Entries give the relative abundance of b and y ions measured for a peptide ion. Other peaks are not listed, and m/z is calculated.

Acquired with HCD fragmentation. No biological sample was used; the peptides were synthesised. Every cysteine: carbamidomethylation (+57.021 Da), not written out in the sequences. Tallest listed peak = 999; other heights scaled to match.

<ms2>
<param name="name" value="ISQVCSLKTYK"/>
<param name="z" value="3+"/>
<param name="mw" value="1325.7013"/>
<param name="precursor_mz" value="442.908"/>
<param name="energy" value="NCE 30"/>
<mz_values>147.113 201.123 310.176 326.705 329.182 411.224 428.250 450.236 499.771 539.319 563.800 607.316 652.403 675.313 739.435 899.466 998.534</mz_values>
<intensity_values>214 179 146 6 23 243 6 215 351 184 103 999 96 11 349 702 528</intensity_values>
<ann>"y1" "b2" "y2" "y5(2+)" "b3" "y3" "b4" "y7(2+)" "y8(2+)" "y4" "y9(2+)" "y10(2+)" "y5" "b6" "y6" "y7" "y8"</ann>
</ms2>

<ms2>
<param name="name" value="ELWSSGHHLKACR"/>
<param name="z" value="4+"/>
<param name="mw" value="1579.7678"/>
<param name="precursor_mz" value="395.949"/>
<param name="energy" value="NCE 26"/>
<mz_values>175.119 243.134 262.146 267.644 307.833 324.187 326.840 335.150 355.851 384.861 392.716 406.187 446.888 461.245 489.756 533.272 534.282 576.788 647.366 669.828 784.425</mz_values>
<intensity_values>56 17 31 32 51 46 80 11 304 999 115 149 150 64 307 403 151 457 46 15 41</intensity_values>
<ann>"y1" "b2" "y6(3+)" "y4(2+)" "y7(3+)" "y5(2+)" "y8(3+)" "y2" "y9(3+)" "y10(3+)" "y6(2+)" "y3" "y11(3+)" "y7(2+)" "y8(2+)" "y9(2+)" "y4" "y10(2+)" "y5" "y11(2+)" "y6"</ann>
</ms2>

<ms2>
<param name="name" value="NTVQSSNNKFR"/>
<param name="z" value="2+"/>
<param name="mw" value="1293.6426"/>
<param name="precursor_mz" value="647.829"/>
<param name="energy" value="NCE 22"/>
<mz_values>175.119 216.098 315.166 322.187 443.225 490.749 540.283 590.807 678.368 765.400 852.432 980.491 1079.559</mz_values>
<intensity_values>276 340 277 65 67 242 720 97 95 216 695 999 273</intensity_values>
<ann>"y1" "b2" "b3" "y2" "b4" "y8(2+)" "y9(2+)" "y10(2+)" "y5" "y6" "y7" "y8" "y9"</ann>
</ms2>

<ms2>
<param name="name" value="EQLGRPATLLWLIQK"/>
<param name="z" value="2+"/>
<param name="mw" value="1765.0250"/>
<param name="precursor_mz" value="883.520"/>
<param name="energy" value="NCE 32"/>
<mz_values>147.113 258.108 275.171 388.255 483.772 501.340 540.314 584.315 633.354 687.419 689.896 966.537 1079.621 1182.724 1265.700 1378.784 1491.868 1619.927</mz_values>
<intensity_values>388 75 429 382 351 179 356 167 534 104 203 268 999 64 575 556 497 114</intensity_values>
<ann>"y1" "b2" "y2" "y3" "b9(2+)" "y4" "b10(2+)" "b5" "b11(2+)" "y5" "b12(2+)" "b9" "b10" "y10" "b11" "b12" "b13" "b14"</ann>
</ms2>